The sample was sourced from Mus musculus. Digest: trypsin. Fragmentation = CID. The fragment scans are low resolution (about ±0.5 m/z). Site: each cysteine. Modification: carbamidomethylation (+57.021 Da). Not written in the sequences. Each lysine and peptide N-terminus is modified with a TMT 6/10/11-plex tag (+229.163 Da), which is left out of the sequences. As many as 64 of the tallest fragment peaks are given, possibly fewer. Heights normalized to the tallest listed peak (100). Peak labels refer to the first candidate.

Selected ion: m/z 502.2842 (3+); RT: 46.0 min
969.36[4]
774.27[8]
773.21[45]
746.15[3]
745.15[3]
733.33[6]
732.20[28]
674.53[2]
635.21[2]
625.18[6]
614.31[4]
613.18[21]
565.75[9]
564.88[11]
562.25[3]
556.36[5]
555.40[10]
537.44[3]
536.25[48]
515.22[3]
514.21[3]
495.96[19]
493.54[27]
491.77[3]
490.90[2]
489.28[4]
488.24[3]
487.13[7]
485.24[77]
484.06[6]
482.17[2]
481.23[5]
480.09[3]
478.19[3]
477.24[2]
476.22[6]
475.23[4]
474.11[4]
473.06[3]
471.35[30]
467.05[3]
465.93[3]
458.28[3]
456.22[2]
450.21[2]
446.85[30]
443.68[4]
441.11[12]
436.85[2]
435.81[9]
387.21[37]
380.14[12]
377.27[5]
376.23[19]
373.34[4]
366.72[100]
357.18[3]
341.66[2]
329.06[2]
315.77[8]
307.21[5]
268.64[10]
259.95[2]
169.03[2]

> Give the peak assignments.
y4++ 366.72, b7++ 485.24, y2+ 536.25, b5+ 773.21, b5++ 387.21, y5++ 446.85, y4+ 732.20, b4+ 613.18, y6++ or b3-H2O+ 495.96, y1+ 376.23, b8++ 564.88, y2++ 268.64, b6++ 435.81, b5+ isotope 774.27, y4+ isotope 733.33, y1+ isotope 377.27, b4++ 307.21, b7+ 969.36, b4+ isotope 614.31, y2+ isotope 537.44, b3+ 514.21, y3+ 635.21

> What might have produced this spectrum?
NIGVCPVCK - 0.99